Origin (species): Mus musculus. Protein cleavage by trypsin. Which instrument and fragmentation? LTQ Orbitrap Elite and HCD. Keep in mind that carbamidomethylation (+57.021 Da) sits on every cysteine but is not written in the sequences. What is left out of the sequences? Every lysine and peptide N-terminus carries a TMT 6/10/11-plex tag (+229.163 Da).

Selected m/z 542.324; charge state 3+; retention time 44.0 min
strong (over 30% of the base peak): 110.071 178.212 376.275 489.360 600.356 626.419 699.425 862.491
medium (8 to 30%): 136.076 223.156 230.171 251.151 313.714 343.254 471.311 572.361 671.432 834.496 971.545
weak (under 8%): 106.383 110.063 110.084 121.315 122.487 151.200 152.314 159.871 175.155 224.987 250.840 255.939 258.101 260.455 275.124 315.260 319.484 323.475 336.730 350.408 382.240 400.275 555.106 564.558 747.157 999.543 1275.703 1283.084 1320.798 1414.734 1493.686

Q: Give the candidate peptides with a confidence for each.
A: IGAEVYHHLK 0.99

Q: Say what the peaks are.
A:
m/z 110.071: immonium H
m/z 136.076: immonium Y
m/z 223.156: int HL-CO
m/z 230.171: whole tag
m/z 251.151: int HL
m/z 275.124: int HH
m/z 313.714: y3^2
m/z 315.260: a1
m/z 343.254: b1
m/z 376.275: y1
m/z 382.240: y4^2
m/z 400.275: b2
m/z 471.311: b3
m/z 489.360: y2
m/z 572.361: a4
m/z 600.356: b4
m/z 626.419: y3
m/z 671.432: a5
m/z 699.425: b5
m/z 834.496: a6
m/z 862.491: b6
m/z 971.545: a7
m/z 999.543: b7

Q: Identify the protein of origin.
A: Beta-enolase (Eno3, P21550), residues 184 to 193.

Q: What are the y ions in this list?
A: y1, y2, y3 and y4.